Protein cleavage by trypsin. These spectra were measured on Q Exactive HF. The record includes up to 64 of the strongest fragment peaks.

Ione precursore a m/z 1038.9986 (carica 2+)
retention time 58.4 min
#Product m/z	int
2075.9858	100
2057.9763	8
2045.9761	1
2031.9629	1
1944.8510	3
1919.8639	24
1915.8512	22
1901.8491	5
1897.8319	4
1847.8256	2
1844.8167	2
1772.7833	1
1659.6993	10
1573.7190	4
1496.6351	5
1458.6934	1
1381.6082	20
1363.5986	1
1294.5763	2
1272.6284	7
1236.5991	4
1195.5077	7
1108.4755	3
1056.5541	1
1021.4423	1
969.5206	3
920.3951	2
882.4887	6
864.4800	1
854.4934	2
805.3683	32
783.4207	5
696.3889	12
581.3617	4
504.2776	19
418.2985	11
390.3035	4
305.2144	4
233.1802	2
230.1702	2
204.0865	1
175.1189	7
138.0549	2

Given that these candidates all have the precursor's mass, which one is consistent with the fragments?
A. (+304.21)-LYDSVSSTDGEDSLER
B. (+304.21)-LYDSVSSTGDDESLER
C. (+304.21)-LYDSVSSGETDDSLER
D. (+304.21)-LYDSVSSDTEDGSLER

Candidate A. Totals of matched b and y ions: 21 for A, 18 for B, 18 for C and 19 for D.

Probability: 99%
Fragment annotation:
805.37 y7
1381.61 y13
504.28 y4
696.39 b3
418.30 b1
1659.70 y15
1272.63 b9
175.12 y1
1195.51 y11
882.49 b5
783.42 b4
1496.64 y14
390.30 a1
581.36 b2
305.21 tag ion
1573.72 b12
969.52 b6
1108.48 y10
1294.58 y12
920.40 y8
854.49 a5
1021.44 y9
1363.60 y13-H2O
1458.69 b11
1056.55 b7
864.48 b5-H2O